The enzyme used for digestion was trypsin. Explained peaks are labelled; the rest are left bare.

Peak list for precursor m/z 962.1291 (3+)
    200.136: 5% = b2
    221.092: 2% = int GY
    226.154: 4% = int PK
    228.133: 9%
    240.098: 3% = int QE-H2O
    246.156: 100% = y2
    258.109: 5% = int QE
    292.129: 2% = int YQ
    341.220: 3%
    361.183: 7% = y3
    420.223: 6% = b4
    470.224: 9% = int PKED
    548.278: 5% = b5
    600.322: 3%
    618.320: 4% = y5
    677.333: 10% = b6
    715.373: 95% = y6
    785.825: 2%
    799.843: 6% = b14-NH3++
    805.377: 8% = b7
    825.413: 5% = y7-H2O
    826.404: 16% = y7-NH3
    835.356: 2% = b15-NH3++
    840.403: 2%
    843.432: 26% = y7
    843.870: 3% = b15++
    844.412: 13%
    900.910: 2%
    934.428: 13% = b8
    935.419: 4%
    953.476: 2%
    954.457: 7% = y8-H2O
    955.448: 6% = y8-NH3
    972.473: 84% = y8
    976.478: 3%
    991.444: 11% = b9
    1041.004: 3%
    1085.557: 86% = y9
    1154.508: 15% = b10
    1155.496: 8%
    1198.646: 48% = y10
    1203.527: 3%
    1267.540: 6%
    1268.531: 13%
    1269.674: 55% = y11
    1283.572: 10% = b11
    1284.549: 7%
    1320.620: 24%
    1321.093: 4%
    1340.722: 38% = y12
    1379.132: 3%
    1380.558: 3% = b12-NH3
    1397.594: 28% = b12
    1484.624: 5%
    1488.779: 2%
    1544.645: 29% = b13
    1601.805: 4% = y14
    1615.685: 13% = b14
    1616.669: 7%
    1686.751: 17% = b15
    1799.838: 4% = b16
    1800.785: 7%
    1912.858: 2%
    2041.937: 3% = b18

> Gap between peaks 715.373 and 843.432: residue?
The gap equals 128.059 and corresponds to glutamine (Q), which has a residue mass of 128.059.

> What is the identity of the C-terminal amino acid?
The residue is arginine (R).

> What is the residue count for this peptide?
25 residues in total.

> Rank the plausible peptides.
KAGYQEQEGYENFAALLEQPKEDAR 99%